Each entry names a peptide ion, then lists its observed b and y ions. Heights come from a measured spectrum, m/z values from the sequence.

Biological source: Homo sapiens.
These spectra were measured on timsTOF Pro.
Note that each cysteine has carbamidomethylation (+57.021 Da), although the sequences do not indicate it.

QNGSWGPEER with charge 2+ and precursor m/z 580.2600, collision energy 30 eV
    (530.257 37) "y4"
    (587.278 100) "y5"
    (630.263 80) "b6"
    (773.358 37) "y6"
    (917.411 32) "y8"
    (1031.454 31) "y9"

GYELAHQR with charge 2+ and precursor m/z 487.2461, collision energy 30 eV
    (350.135 100) "b3"
    (440.236 43) "y3"
    (463.219 40) "b4"
    (511.274 33) "y4"
    (624.358 35) "y5"
    (671.315 51) "b6"
    (753.400 22) "y6"
    (916.464 42) "y7"

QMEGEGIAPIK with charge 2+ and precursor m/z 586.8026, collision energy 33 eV
    (357.250 60) "y3"
    (428.287 21) "y4"
    (598.392 100) "y6"
    (784.456 34) "y8"
    (913.499 44) "y9"

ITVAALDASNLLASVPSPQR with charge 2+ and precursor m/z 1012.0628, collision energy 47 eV
    (314.207 27) "b3"
    (385.245 29) "b4"
    (400.230 30) "y3"
    (456.282 20) "b5"
    (487.262 35) "y4"
    (569.366 26) "b6"
    (584.315 100) "y5"
    (683.383 19) "y6"
    (684.393 21) "b7"
    (755.430 12) "b8"
    (770.416 17) "y7"
    (841.453 8) "y8"
    (842.462 24) "b9"
    (954.537 22) "y9"
    (1069.589 17) "b11"
    (1181.664 22) "y11"
    (1182.673 17) "b12"
    (1268.696 8) "y12"
    (1339.733 21) "y13"
    (1638.881 27) "y16"

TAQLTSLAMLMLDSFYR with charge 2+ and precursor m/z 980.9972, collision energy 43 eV
    (301.151 77) "b3"
    (414.235 73) "b4"
    (485.251 49) "y3"
    (515.282 100) "b5"
    (572.283 99) "y4"
    (602.314 81) "b6"
    (687.310 71) "y5"
    (715.398 39) "b7"
    (786.436 9) "b8"
    (800.394 38) "y6"
    (917.476 84) "b9"
    (931.434 56) "y7"
    (1030.560 47) "b10"
    (1044.518 54) "y8"
    (1175.559 39) "y9"
    (1246.596 71) "y10"
    (1359.680 53) "y11"
    (1446.712 54) "y12"
    (1547.760 60) "y13"

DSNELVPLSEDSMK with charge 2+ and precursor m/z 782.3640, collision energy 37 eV
    (317.109 24) "b3"
    (365.185 17) "y3"
    (446.152 52) "b4"
    (559.236 19) "b5"
    (609.255 21) "y5"
    (658.304 18) "b6"
    (696.287 16) "y6"
    (809.371 11) "y7"
    (868.441 2) "b8"
    (906.424 100) "y8"
    (955.473 7) "b9"
    (1005.492 25) "y9"
    (1118.576 10) "y10"
    (1247.619 16) "y11"

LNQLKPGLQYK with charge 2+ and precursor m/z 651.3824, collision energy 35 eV
    (356.193 28) "b3"
    (438.235 32) "y3"
    (469.277 37) "b4"
    (608.340 31) "y5"
    (694.425 25) "b6"
    (705.393 100) "y6"
    (833.488 33) "y7"
    (864.530 38) "b8"
    (946.572 39) "y8"
    (992.589 33) "b9"
    (1074.631 14) "y9"
    (1155.652 27) "b10"

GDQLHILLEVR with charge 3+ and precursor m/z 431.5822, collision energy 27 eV
    (274.187 12) "y2"
    (389.216 51) "b7++"
    (403.230 32) "y3"
    (440.274 39) "y7++"
    (516.314 30) "y4"
    (551.257 17) "b5"
    (629.398 100) "y5"
    (664.341 90) "b6"
    (742.482 26) "y6"
    (879.541 24) "y7"

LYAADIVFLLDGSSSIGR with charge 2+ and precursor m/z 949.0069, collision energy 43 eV
    (277.155 100) "b2"
    (348.192 86) "b3"
    (534.256 84) "b5"
    (606.321 40) "y6"
    (647.340 79) "b6"
    (663.342 54) "y7"
    (746.408 80) "b7"
    (778.369 95) "y8"
    (891.453 68) "y9"
    (893.477 28) "b8"
    (1004.537 58) "y10"
    (1006.561 33) "b9"
    (1119.645 82) "b10"
    (1151.605 60) "y11"
    (1250.674 54) "y12"
    (1478.785 65) "y14"

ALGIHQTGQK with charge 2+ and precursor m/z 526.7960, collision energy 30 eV
    (332.193 29) "y3"
    (492.293 46) "b5"
    (561.299 43) "y5"
    (620.352 45) "b6"
    (698.358 59) "y6"
    (778.421 52) "b8"
    (811.442 36) "y7"
    (868.464 100) "y8"
    (906.479 41) "b9"

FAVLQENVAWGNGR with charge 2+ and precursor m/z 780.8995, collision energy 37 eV
    (219.113 13) "b2"
    (232.140 9) "y2"
    (318.181 13) "b3"
    (346.183 5) "y3"
    (403.205 36) "y4"
    (431.265 18) "b4"
    (559.324 20) "b5"
    (589.284 27) "y5"
    (660.321 100) "y6"
    (688.366 9) "b6"
    (759.390 28) "y7"
    (802.409 10) "b7"
    (873.433 38) "y8"
    (901.478 10) "b8"
    (972.515 5) "b9"
    (1002.475 62) "y9"
    (1130.534 62) "y10"
    (1158.594 4) "b10"
    (1215.616 2) "b11"
    (1243.618 32) "y11"
    (1329.659 3) "b12"
    (1342.686 3) "y12"
    (1386.680 5) "b13"
    (1413.723 6) "y13"